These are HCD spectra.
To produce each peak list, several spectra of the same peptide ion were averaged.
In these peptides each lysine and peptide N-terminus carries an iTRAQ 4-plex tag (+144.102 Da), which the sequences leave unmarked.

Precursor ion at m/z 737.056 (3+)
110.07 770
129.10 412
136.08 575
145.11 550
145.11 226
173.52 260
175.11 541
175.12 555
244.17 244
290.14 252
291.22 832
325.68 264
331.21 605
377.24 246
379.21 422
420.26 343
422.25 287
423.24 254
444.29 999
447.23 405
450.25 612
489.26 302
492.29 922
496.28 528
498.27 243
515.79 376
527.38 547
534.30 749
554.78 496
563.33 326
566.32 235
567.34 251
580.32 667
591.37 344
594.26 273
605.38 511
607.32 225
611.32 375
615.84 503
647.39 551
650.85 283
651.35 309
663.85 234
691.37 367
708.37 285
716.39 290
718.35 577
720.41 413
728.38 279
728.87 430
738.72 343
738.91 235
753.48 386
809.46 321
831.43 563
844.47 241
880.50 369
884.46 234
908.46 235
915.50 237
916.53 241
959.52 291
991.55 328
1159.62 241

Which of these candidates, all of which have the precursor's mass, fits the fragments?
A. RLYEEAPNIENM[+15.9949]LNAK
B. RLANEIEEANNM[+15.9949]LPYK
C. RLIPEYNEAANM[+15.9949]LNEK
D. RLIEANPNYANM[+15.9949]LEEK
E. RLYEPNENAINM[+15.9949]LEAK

Choice C (RLIPEYNEAANM[+15.9949]LNEK).

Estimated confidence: high, 99%
Fragment annotation: 291.22 is y1, 420.26 is y2, 534.30 is y3, 647.39 is y4, 908.46 is y6, 527.38 is b3, 753.48 is b5, 377.24 is b5++, 916.53 is b6, 515.79 is b7++, 1159.62 is b8, 580.32 is b8++, 615.84 is b9++, 651.35 is b10++, 708.37 is b11++, 844.47 is y6-CH4SO, 915.50 is y7-CH4SO, 607.32 is b9-NH3++, 136.08 is imm. Y, 145.11 is whole tag